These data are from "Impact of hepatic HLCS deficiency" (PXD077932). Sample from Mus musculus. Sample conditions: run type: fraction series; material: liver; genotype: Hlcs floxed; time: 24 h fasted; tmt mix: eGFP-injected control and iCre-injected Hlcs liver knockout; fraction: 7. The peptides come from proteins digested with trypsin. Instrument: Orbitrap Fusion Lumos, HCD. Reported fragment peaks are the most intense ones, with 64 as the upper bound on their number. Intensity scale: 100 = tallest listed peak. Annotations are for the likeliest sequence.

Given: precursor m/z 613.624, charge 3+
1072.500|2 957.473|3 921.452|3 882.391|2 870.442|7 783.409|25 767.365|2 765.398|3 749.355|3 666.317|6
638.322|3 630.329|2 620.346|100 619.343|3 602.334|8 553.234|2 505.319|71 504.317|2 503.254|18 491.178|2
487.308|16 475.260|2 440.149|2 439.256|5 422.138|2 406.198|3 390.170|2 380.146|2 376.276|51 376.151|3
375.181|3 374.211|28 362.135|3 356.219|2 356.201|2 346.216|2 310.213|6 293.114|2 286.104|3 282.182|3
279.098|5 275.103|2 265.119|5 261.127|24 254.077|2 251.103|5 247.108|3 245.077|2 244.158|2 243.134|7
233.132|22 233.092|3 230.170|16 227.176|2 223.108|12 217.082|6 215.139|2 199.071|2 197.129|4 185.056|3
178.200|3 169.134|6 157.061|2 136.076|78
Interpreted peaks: {"376.276": "y1", "505.319": "y2", "620.346": "y3", "783.409": "y4", "870.442": "y5", "957.473": "y6", "1072.500": "y7", "261.127": "b2", "374.211": "b3", "503.254": "b4", "666.317": "b5", "767.365": "b6", "882.391": "b7", "487.308": "y2-H2O", "244.158": "y2-H2O++", "602.334": "y3-H2O", "765.398": "y4-H2O", "197.129": "b2-CH4SO", "310.213": "b3-CH4SO", "356.201": "b3-H2O", "439.256": "b4-CH4SO", "749.355": "b6-H2O", "233.132": "a2", "346.216": "a3", "475.260": "a4", "638.322": "a5", "199.071": "internal-TD-H2O", "215.139": "internal-LE-CO", "217.082": "internal-TD", "223.108": "internal-SY-CO", "227.176": "internal-LL", "233.092": "internal-SY-H2O", "243.134": "internal-LE", "245.077": "internal-DE", "247.108": "internal-YT-H2O", "251.103": "internal-SY", "265.119": "internal-YT", "275.103": "internal-EY-H2O", "279.098": "internal-YD", "293.114": "internal-EY", "356.219": "internal-LLE", "362.135": "internal-YTD-H2O", "380.146": "internal-YTD", "406.198": "internal-LEY", "136.076": "imm Y", "230.170": "whole tag"}
First choice: M(ox)LLEYTDSSYDEK(tmt) 0.99
Modified residues: oxidation on M1 and a TMT 6/10/11-plex tag on K13; Share of listed intensity explained: 93%; Taxon: Mus musculus; Neutral mass: 1837.850 Da